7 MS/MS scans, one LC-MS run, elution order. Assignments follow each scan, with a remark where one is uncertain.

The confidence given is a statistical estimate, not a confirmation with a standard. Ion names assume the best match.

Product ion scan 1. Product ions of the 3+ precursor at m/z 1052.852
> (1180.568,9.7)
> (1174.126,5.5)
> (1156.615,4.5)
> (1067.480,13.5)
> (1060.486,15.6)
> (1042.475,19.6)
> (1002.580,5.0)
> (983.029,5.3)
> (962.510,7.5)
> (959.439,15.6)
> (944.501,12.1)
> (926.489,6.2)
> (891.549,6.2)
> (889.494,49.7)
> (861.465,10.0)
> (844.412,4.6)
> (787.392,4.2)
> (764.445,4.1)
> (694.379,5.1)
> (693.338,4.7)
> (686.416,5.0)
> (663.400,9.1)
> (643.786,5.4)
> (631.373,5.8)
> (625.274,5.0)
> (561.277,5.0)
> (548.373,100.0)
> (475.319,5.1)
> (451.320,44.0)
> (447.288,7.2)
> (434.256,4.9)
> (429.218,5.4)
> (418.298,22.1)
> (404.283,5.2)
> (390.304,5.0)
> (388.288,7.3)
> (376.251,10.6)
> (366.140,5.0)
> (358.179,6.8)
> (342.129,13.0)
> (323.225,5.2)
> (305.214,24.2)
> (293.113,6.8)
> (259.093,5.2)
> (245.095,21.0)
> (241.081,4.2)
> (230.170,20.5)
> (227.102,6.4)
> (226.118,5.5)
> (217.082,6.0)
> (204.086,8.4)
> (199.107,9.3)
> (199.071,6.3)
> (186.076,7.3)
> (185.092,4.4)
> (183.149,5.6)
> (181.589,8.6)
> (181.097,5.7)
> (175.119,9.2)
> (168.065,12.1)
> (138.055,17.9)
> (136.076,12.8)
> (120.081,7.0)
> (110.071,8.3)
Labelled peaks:
451.320: y1
548.373: y2
663.400: y3
889.494: y5
1002.580: y6
418.298: b1
844.412: b5
959.439: b6
1060.486: b7
861.465: b6-H3PO4
962.510: b7-H3PO4
1042.475: b7-H2O
390.304: a1
181.097: internal-TP-H2O
199.071: internal-DT-H2O
199.107: internal-TP
217.082: internal-DT
227.102: internal-PE
245.095: internal-PM[Oxidation]
293.113: internal-EY
342.129: internal-PED
358.179: internal-PM[Oxidation]L
429.218: internal-PM[Oxidation]LA
136.076: imm. Y
305.214: intact tag
Candidates:
1) [TMTpro]-LSS[Phospho]TADTPM[Oxidation]LAGVSEYELPEDPK[TMTpro] with an M+2 precursor	possible, 45%
2) [TMTpro]-LS[Phospho]STADTPM[Oxidation]LAGVSEYELPEDPK[TMTpro] with an M+2 precursor	unlikely, 25%
3) [TMTpro]-LSST[Phospho]ADTPM[Oxidation]LAGVSEYELPEDPK[TMTpro] with an M+2 precursor	unlikely, 15%

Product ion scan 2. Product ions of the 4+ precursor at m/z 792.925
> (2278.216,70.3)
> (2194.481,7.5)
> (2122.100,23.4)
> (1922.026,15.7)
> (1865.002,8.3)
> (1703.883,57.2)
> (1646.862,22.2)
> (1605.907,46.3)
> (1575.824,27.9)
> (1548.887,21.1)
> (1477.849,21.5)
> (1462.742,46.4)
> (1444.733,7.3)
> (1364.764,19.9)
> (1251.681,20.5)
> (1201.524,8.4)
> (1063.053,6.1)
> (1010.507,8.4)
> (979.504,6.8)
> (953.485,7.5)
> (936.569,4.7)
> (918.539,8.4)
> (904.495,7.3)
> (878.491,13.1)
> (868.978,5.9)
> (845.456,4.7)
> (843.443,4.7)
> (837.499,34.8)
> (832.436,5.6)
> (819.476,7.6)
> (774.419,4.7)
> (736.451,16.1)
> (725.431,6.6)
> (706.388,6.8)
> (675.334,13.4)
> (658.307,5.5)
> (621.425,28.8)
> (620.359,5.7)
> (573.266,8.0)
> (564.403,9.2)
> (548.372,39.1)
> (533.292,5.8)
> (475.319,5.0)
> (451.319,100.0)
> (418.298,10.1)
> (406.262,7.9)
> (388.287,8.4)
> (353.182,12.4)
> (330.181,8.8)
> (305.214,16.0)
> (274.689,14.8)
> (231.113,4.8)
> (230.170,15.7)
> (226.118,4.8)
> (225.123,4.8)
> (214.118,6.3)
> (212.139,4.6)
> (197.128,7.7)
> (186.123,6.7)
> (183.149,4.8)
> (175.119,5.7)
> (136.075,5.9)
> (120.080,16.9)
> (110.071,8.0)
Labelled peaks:
451.319: y1
564.403: y2
621.425: y3
736.451: y4
837.499: y5
936.569: y6
675.334: b6++
1462.742: b7
1575.824: b8
1646.862: b9
1703.883: b10
953.485: b12++
1010.507: b14++
845.456: y15-NH3++
1251.681: b6-H3PO4
1364.764: b7-H3PO4
1444.733: b7-H2O
1477.849: b8-H3PO4
1548.887: b9-H3PO4
1605.907: b10-H3PO4
843.443: b10-H2O++
868.978: b11-H3PO4++
904.495: b12-H3PO4++
1865.002: b13-H3PO4
1922.026: b14-H3PO4
186.123: internal-VN-CO
214.118: internal-VN
305.214: intact tag
Candidates:
1) [TMTpro]-T[Phospho]K[TMTpro]SNDDLLAGMAGGVNVTN[Deamidated]GIK[TMTpro]	probable, 90%
Molecular formula: C114[13C]21H230N29[15N]6O46PS | Stretches of unproven order: T1-D6, M11-A12, V15-N16

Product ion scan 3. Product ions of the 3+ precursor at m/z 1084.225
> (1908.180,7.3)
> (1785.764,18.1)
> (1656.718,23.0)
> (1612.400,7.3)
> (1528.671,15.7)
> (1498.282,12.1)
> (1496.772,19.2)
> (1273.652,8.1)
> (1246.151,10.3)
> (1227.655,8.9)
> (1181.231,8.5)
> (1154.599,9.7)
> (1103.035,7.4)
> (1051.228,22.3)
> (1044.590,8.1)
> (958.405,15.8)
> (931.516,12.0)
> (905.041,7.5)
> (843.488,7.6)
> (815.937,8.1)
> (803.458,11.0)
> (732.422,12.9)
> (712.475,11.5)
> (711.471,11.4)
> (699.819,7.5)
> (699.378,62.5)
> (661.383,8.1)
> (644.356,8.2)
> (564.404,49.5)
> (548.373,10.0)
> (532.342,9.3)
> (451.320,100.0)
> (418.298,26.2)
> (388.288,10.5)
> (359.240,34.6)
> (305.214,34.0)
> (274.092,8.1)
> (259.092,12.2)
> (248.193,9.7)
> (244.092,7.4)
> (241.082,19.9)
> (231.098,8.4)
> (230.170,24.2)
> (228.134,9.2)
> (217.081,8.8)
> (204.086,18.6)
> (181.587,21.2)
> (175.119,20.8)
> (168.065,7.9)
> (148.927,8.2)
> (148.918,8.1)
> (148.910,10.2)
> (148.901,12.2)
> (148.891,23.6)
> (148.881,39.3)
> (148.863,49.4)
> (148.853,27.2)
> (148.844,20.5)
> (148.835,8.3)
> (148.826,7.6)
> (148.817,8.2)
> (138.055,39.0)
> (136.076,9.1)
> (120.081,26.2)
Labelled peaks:
175.119: y1
359.240: y3
699.378: y6
418.298: b1
532.342: b2
661.383: b3
732.422: b4
803.458: b5
931.516: b7
1044.590: b8
1246.151: y25-H3PO4++
644.356: b3-NH3
1051.228: precursor-H3PO4+++
305.214: intact tag
Candidates:
1) [TMTpro]-LNEAAAGLNQAATELVQASRGT[Phospho]PQDLAR with an M+1 precursor	possible, 50%
2) [TMTpro]-LNEAAAGLNQAAT[Phospho]ELVQASRGTPQDLAR with an M+1 precursor	unlikely, 25%
3) [TMTpro]-LNEAAAGLNQAATELVQAS[Phospho]RGTPQDLAR with an M+1 precursor	unlikely, 15%

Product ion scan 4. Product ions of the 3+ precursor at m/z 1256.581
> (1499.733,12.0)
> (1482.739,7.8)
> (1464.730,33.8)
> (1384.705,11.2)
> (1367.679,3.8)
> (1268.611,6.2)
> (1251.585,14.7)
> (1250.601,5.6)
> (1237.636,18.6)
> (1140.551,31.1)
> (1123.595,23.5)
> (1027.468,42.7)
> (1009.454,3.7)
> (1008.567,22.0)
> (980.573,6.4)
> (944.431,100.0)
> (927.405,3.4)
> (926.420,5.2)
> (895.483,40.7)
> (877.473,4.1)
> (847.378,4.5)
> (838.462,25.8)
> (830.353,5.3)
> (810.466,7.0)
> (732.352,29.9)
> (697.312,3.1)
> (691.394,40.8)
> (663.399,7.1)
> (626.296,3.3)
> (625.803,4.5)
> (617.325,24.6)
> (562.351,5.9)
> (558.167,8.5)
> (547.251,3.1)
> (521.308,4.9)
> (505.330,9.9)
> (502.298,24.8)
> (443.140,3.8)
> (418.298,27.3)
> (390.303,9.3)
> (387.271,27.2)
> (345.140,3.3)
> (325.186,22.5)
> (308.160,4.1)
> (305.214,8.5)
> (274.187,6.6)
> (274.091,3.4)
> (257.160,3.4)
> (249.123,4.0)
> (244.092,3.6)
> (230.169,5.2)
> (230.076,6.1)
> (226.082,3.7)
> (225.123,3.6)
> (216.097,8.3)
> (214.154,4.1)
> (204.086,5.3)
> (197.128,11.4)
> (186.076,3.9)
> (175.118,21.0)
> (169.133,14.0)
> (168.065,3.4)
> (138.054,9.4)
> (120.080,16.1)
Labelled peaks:
175.118: y1
274.187: y2
387.271: y3
502.298: y4
617.325: y5
732.352: y6
847.378: y7
944.431: y8
418.298: b1
505.330: b2
562.351: b3
691.394: b4
838.462: b5
895.483: b6
1008.567: b7
1123.595: b8
1237.636: b9
1384.705: b10
1499.733: b11
257.160: y2-NH3
830.353: y7-NH3
926.420: y8-H2O
927.405: y8-NH3
1140.551: y10-H3PO4
1268.611: y11-H3PO4
1464.730: y13-H3PO4
877.473: b6-H2O
1367.679: b10-NH3
390.303: a1
663.399: a4
810.466: a5
980.573: a7
169.133: internal-PV-CO
197.128: internal-PV
216.097: internal-SQ
226.082: internal-NE-H2O
230.076: internal-DN
244.092: internal-NE
249.123: internal-FT
325.186: internal-PVQ
345.140: internal-TNE
443.140: internal-PDDD
558.167: internal-PDDDD
120.080: imm. F
305.214: intact tag
Candidates:
1) [TMTpro]-ISGEFGLDNFDSQFTNEPVQLT[Phospho]PDDDDIVR	confident, 99%
Molecular formula: C155[13C]7H245N38[15N]2O61P | Stretches of unproven order: S12-T22

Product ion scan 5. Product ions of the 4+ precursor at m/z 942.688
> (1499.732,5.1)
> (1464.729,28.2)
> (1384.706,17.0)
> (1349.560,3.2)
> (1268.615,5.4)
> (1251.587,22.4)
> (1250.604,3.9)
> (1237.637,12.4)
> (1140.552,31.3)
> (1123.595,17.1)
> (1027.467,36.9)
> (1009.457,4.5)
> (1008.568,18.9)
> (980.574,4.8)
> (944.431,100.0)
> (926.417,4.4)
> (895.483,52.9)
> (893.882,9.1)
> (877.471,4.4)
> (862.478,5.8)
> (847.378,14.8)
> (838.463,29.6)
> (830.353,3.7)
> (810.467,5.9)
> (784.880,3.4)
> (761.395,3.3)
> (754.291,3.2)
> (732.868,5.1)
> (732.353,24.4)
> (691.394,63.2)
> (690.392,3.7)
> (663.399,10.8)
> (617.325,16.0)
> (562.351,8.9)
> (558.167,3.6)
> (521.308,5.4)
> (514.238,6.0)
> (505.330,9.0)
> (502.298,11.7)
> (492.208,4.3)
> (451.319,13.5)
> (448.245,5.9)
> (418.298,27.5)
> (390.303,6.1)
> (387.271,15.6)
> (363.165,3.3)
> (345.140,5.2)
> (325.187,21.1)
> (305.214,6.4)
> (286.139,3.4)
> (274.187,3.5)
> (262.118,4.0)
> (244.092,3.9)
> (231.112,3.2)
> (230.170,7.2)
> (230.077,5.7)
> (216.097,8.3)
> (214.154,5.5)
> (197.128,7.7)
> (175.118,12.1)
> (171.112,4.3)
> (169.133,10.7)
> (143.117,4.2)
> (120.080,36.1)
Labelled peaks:
175.118: y1
274.187: y2
387.271: y3
502.298: y4
617.325: y5
732.353: y6
847.378: y7
944.431: y8
1027.467: y17++
418.298: b1
505.330: b2
562.351: b3
691.394: b4
838.463: b5
895.483: b6
1008.568: b7
1123.595: b8
1237.637: b9
1384.706: b10
1499.732: b11
830.353: y7-NH3
926.417: y8-H2O
514.238: y9-H3PO4++
1140.552: y10-H3PO4
1268.615: y11-H3PO4
1349.560: y11-NH3
1464.729: y13-H3PO4
732.868: y13-H3PO4++
877.471: b6-H2O
390.303: a1
663.399: a4
810.467: a5
980.574: a7
143.117: internal-GL-CO
169.133: internal-PV-CO
171.112: internal-GL
197.128: internal-PV
216.097: internal-SQ
230.077: internal-DN
244.092: internal-NE
262.118: internal-NF
286.139: internal-GLD
325.187: internal-PVQ
345.140: internal-TNE
363.165: internal-SQF
492.208: internal-FTNE
558.167: internal-PDDDD
120.080: imm. F
305.214: intact tag
Candidates:
1) [TMTpro]-ISGEFGLDNFDSQFTNEPVQLT[Phospho]PDDDDIVR	confident, 99%
Molecular formula: C155[13C]7H245N38[15N]2O61P | Stretches of unproven order: S12-Q13, F14-T22

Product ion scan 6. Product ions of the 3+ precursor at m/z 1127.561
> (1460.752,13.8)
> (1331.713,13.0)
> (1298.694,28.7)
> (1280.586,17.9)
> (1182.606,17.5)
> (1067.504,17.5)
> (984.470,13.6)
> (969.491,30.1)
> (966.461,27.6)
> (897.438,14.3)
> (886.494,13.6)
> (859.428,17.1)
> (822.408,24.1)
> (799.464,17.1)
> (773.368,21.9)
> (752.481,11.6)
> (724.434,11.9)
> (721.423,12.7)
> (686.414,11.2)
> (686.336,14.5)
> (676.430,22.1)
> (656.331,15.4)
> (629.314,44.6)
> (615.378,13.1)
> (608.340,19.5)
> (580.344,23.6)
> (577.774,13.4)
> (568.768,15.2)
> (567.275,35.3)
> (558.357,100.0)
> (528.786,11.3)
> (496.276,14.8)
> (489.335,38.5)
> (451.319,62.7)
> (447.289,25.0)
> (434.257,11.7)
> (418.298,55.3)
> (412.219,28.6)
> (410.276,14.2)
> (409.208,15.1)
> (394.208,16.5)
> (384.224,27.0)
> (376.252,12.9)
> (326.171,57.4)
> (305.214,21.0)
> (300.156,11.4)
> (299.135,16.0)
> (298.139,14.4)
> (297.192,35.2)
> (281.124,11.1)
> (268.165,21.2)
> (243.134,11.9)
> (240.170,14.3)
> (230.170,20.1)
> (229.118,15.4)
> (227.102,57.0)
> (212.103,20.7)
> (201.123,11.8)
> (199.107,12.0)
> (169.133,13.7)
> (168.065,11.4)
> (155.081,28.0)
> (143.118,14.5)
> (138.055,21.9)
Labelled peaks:
629.314: y6
686.336: y7
773.368: y8
969.491: y10
418.298: b1
489.335: b2
656.331: b3
897.438: b6
984.470: b7
558.357: b3-H3PO4
822.408: b5-H2O
799.464: b6-H3PO4
886.494: b7-H3PO4
966.461: b7-H2O
1067.504: b8-H2O
1331.713: b12-H3PO4
1460.752: b13-H3PO4
212.103: internal-GPG
268.165: internal-VAP
298.139: internal-APE
299.135: internal-SGPG
300.156: internal-GLE
326.171: internal-PEV
496.276: internal-PGILD
305.214: intact tag
Candidates:
1) [TMTpro]-LAS[Phospho]PSGSTSSGLEVVAPEVTSAPVSGPGILDD	probable, 90%
Molecular formula: C136[13C]7H236N33[15N]2O56P | Stretches of unproven order: P4-G6, T8-A22, P23-V24, P27-D32

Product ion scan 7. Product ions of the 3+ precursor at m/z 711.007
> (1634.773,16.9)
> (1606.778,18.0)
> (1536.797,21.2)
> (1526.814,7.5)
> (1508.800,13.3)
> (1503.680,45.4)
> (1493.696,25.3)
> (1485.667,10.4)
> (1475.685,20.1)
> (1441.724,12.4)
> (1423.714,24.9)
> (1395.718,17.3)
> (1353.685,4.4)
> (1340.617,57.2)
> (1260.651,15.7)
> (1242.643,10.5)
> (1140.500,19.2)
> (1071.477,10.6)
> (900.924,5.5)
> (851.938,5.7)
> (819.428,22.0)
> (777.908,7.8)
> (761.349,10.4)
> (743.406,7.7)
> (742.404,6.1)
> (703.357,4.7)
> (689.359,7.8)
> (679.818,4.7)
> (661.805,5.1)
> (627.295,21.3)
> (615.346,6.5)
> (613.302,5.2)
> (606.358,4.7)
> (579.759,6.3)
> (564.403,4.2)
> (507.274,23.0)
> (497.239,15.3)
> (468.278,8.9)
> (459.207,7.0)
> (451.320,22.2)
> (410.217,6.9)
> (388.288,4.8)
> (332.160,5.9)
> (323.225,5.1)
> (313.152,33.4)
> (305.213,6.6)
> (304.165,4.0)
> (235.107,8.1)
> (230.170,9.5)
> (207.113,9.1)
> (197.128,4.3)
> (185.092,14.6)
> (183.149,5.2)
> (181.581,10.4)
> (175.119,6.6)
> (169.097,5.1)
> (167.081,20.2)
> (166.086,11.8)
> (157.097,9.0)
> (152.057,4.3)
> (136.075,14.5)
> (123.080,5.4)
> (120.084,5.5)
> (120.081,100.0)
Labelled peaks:
166.086: y1
313.152: y2
497.239: y4
507.274: b2
459.207: b5++
1071.477: b7
579.759: b8++
679.818: b10++
761.349: b11++
1634.773: b12
819.428: b5-H3PO4
410.217: b5-H3PO4++
1140.500: b8-H2O
627.295: b9-H2O++
1260.651: b10-H3PO4
1340.617: b10-H2O
1423.714: b11-H3PO4
1503.680: b11-H2O
1536.797: b12-H3PO4
900.924: b14-H2O++
1606.778: a12
157.097: internal-PS-CO
167.081: internal-PS-H2O
185.092: internal-PS
207.113: internal-SF-CO
235.107: internal-SF
332.160: internal-PSF
120.081: imm. F
136.075: imm. Y
305.213: intact tag
Candidates:
1) [TMTpro]-SDSRS[Phospho]PGSISYLPSFF	probable, 85%
2) [TMTpro]-SDS[Phospho]RSPGSISYLPSFF	unlikely, 15%
Molecular formula: C87[13C]7H141N20[15N]2O32P | Stretches of unproven order: S1-D2, S3-S5, P6-G7, I9-S10, P13-S14

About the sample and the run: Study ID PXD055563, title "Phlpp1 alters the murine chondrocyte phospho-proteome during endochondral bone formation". The sample was prepared from Mus musculus. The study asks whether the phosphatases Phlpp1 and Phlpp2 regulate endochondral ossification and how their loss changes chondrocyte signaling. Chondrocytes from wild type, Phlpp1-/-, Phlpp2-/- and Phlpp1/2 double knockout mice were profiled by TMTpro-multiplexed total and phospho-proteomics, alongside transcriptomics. Sample details: material: chondrocytes; extract: phosphopeptide enriched (Fe-NTA); fraction: 04. Proteins were proteolysed with trypsin. Instrument used: Orbitrap Fusion Lumos.